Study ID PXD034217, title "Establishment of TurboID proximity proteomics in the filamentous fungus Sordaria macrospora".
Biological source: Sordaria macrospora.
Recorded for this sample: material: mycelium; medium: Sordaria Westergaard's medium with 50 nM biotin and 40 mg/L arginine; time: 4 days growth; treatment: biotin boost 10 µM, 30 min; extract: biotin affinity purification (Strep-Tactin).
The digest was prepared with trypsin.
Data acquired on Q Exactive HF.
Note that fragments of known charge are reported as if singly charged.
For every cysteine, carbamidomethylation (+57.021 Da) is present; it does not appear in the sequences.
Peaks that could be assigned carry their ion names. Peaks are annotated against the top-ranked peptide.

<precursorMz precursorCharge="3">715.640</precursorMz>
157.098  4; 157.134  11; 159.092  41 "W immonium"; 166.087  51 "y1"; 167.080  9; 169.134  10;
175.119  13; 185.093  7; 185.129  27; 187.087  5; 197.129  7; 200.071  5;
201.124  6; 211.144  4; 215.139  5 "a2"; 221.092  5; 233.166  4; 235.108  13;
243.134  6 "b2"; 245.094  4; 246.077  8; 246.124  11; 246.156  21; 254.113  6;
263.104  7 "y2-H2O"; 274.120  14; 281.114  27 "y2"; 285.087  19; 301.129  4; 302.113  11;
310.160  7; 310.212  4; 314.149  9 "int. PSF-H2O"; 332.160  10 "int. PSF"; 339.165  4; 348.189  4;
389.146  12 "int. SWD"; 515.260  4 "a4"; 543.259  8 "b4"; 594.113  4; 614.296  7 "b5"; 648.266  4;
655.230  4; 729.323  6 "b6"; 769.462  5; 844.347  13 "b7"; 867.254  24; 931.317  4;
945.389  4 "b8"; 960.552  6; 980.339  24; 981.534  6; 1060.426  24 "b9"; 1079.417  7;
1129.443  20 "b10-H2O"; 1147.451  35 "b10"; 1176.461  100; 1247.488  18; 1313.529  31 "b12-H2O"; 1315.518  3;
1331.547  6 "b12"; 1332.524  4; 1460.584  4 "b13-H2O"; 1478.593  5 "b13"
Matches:
1. IEYHADDTDSPSFLSWDF - 99%
Chemical formula: C98H129N21O34
Explained intensity: 42%
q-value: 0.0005
Taxon: Sordaria macrospora
Precursor neutral mass: 2143.898 Da
Cleavage: one end was not made by the enzyme